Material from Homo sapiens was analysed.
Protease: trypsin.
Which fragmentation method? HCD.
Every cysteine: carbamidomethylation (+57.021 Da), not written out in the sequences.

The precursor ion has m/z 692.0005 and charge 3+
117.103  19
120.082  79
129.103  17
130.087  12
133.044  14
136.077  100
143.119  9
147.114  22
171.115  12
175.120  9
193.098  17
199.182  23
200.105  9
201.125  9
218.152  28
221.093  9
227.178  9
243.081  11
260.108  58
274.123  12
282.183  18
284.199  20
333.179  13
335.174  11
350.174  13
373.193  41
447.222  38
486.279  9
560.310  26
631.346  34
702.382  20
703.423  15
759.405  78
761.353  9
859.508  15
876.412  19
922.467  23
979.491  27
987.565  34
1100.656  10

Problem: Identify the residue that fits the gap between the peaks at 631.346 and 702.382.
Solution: Gap 71.036: alanine (A), residue mass 71.037.

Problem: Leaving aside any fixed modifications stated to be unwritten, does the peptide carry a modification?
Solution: Yes. Modification entry: deamidation on N18.

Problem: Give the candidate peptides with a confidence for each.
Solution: VCLLGCGFSTGYGAAINN[+0.9840]AK (confidence 98%)

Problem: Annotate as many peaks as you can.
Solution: 120.082 (F immonium), 129.103 (y1-H2O), 130.087 (y1-NH3), 133.044 (C(cam) immonium), 136.077 (Y immonium), 143.119 (int. LG-CO), 147.114 (y1), 171.115 (int. LG), 193.098 (int. GY-CO), 199.182 (int. LL-CO), 200.105 (int. GAA), 201.125 (y2-NH3), 218.152 (y2), 221.093 (int. GY), 227.178 (int. LL), 260.108 (b2), 274.123 (int. CL), 284.199 (int. LLG), 333.179 (y3), 373.193 (b3), 447.222 (y4), 486.279 (b4), 560.310 (y5), 631.346 (y6), 702.382 (y7), 759.405 (y8), 922.467 (y9), 979.491 (y10)

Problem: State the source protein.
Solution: All-trans-retinol dehydrogenase [NAD(+)] ADH4 (ADH4, P08319), residues 175 to 194.

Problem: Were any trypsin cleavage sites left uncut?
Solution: None were missed.

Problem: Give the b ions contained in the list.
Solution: b2, b3 and b4.